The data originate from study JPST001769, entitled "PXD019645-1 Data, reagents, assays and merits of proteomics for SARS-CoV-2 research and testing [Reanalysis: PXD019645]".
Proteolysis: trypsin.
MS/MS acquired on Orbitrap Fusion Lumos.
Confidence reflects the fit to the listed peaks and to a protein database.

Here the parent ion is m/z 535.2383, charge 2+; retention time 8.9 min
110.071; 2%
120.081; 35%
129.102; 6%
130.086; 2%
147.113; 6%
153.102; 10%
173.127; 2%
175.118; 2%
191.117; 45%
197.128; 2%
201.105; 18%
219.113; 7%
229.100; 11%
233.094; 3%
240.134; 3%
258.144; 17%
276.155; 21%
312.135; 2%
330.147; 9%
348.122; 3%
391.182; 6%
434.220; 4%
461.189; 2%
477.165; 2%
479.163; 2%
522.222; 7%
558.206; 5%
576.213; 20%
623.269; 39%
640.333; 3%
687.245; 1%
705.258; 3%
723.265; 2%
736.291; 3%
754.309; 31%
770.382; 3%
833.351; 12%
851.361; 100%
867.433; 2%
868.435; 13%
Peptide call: AFPMTMDEK
Est. probability: 99%
Calculated mass: 1068.4620 Da
Error: +0.0 ppm
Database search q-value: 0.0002
Precursor neutral mass: 1068.462 Da
Fragment ions: 147.113 y1 +K | 276.155 y2 +E | 391.182 y3 +D | 522.222 y4 +M | 623.269 y5 +T | 312.135 y5++ | 754.309 y6 +M | 851.361 y7 +P | 219.113 b2 +AF | 129.102 y1-H2O | 130.086 y1-NH3 | 258.144 y2-H2O | 736.291 y6-H2O | 833.351 y7-H2O | 191.117 a2 | 201.105 int(PM-CO) | 229.100 int(PM) | 233.094 int(MT) | 330.147 int(PMT) | 348.122 int(TMD) | 461.189 int(PMTM) | 477.165 int(TMDE) | 479.163 int(MTMD) | 576.213 int(PMTMD) | 705.258 int(PMTMDE) | 120.081 imm. F